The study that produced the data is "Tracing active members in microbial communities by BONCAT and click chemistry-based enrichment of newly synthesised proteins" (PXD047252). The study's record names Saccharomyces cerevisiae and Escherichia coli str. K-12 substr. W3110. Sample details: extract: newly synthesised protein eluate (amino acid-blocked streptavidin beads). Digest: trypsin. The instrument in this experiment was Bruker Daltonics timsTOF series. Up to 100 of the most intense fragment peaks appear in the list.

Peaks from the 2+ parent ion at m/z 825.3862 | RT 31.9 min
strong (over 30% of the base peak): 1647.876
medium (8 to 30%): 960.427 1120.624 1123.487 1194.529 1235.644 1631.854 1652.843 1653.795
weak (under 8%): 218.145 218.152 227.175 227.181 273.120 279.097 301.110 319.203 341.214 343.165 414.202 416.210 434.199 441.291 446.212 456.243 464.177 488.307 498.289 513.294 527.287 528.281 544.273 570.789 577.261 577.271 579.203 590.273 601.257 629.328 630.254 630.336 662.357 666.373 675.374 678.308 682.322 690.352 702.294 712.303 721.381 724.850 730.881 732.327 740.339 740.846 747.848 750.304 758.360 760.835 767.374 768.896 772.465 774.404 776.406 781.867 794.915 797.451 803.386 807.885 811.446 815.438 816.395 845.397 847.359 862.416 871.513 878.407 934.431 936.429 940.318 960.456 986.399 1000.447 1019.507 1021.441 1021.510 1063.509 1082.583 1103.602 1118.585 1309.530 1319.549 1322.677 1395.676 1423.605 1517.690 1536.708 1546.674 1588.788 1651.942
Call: LINDAYDSEYFATK
Probability correct: 0.99
Calculated monoisotopic mass: 1648.7621 Da
Precursor error: -2.6 ppm
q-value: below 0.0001
From protein: Glycerol kinase (glpK, P0A6F4)
Protein positions: 323-336
Protein's organism: Escherichia coli
Measured neutral mass: 1648.758 Da
Order not shown by the fragments: Y10-F11, A12-K14
Peaks accounted for: {"960.427": "y8", "1194.529": "y10", "1123.487": "y9", "1423.605": "y12", "845.397": "y7", "758.360": "y6", "341.214": "b3", "227.175": "b2", "456.243": "b4", "319.203": "y3", "464.177": "internal NDAY", "712.303": "y12++", "1536.708": "y13", "527.287": "b5", "414.202": "y7-H2O++", "629.328": "y5", "690.352": "b6", "1021.441": "b9", "816.395": "p-H2O++"}